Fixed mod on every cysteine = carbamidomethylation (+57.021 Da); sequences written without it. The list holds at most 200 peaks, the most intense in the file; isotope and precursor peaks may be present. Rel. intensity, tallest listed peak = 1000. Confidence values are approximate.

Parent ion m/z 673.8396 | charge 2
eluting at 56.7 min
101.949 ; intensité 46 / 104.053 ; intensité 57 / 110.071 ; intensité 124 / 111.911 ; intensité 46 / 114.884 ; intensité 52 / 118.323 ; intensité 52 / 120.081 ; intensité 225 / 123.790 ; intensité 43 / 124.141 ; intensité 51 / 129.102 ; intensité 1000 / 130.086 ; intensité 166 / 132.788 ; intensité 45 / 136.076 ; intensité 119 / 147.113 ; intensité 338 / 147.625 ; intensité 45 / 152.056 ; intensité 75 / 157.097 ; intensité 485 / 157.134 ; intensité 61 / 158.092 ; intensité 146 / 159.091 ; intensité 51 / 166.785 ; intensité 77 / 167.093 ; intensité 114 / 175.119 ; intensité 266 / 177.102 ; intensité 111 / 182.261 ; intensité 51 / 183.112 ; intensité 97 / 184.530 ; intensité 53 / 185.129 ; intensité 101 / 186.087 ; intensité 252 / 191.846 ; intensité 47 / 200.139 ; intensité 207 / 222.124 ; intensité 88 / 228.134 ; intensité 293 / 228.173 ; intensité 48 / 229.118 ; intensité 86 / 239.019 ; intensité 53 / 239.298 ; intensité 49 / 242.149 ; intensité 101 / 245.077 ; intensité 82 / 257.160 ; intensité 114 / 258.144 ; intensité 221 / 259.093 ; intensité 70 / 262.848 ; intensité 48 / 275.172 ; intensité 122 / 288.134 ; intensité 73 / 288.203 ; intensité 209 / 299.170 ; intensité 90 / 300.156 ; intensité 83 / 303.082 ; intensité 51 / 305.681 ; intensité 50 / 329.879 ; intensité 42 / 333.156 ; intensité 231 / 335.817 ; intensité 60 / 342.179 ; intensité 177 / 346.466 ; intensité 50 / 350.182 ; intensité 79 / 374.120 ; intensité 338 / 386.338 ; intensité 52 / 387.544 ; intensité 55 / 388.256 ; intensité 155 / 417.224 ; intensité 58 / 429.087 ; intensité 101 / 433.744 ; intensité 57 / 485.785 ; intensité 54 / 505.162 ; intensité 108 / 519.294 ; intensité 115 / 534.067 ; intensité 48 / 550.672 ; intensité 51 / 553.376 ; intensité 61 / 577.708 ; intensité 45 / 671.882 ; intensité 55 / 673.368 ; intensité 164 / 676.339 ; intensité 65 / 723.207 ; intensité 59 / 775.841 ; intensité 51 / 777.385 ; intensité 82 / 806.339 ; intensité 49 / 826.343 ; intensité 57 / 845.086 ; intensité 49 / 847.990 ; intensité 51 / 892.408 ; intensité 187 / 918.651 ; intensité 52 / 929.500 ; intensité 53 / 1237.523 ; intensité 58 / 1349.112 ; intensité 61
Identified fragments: imm M at 104.05; a1 at 129.10; y1-17 at 130.09; y1 at 147.11; b1 at 157.10; a2 at 200.14; b2 at 228.13; y2-18 at 257.16; y2-17 at 258.14; y2 at 275.17; int(ANI) at 299.17; b3 at 342.18; int(DEE) at 374.12; y3 at 388.26; int(DEEM) at 505.16; y4 at 519.29; y6 at 777.39; y7 at 892.41
First choice: [Carbamyl]-LANIDEEMLQK (confidence 99%)
Molecular formula: C56H95N15O21S; Precursor mass error: +7.3 ppm; Bonds covered: 9 of 10; From protein: Arginine--tRNA ligase, cytoplasmic (RARS1, P54136); Residues: 547-557; Order taken from the database: none

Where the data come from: Source organism: Homo sapiens. Conditions of this sample: clinical group: histologically normal; time: adult; material: CD4+ T cells; extract: basic reversed-phase peptide fractionation; method: basic reversed-phase fractionation, LTQ Orbitrap Velos; fraction: 15. Proteins were digested with trypsin. Note that fragmentation was by HCD.